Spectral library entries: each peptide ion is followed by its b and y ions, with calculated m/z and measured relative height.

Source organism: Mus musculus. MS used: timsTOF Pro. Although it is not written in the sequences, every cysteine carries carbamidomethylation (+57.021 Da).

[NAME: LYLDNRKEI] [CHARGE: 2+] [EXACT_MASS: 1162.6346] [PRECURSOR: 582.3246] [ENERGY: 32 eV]
#m/z;RA;assignment
887.4945;100.0;y7
774.4105;68.8;y6
659.3835;43.8;y5
775.4097;34.7;b6
1050.5579;25.2;y8
389.2395;16.7;y3
505.2657;14.9;b4
545.3406;13.9;y4
903.5047;11.7;b7
390.2387;11.1;b3
619.3086;10.9;b5
1032.5472;4.0;b8

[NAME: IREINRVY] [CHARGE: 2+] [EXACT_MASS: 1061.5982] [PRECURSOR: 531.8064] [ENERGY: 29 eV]
#m/z;RA;assignment
664.3777;100.0;y5
551.2936;63.0;y4
793.4203;63.0;y6
399.2350;46.6;b3
626.3621;34.3;b5
512.3191;27.4;b4
437.2507;16.4;y3

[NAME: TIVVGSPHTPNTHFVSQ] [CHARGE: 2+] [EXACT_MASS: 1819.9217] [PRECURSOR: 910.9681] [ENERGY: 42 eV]
#m/z;RA;assignment
480.2453;100.0;y4
892.4887;91.7;b9
1030.4952;84.5;y9
718.3519;78.6;y6
617.3042;76.2;y5
314.2074;75.0;b3
791.4410;23.8;b8
929.4476;10.7;y8